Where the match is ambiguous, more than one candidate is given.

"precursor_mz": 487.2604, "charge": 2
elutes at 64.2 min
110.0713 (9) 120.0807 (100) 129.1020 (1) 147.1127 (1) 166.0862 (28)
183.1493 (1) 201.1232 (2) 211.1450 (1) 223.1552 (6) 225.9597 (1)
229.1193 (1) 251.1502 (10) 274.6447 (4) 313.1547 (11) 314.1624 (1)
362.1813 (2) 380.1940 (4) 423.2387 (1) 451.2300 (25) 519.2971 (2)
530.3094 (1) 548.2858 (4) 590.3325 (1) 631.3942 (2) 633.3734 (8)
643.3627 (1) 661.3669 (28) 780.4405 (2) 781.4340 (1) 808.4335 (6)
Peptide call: HIEAPLFF, probability 99%
PTMs: none | Chemical formula: C49H68N10O11 | Mass error: -0.7 ppm | Bond coverage: 6 of 7 | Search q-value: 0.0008 | Termini: one end was not made by the enzyme | Stretches of unproven order: H1-I2
Identified fragments: 120.0807 = imm. F, 166.0862 = y1, 661.3669 = b6, 451.2300 = b4, 313.1547 = y2, 251.1502 = b2, 110.0713 = imm. H, 633.3734 = a6, 223.1552 = a2, 808.4335 = b7, 380.1940 = b3, 274.6447 = b5 2+, 548.2858 = b5, 780.4405 = a7, 362.1813 = b3-H2O, 183.1493 = internal PL-CO, 211.1450 = internal PL, 643.3627 = b6-H2O

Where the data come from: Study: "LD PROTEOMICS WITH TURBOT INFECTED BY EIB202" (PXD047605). The analysed material came from Scophthalmus maximus. Conditions of this sample: material: liver lipid droplets; time: 48 hours post-injection; treatment: PBS injection (control). The proteins had been digested by trypsin. MS instrument: Q Exactive HF | fragmentation: HCD.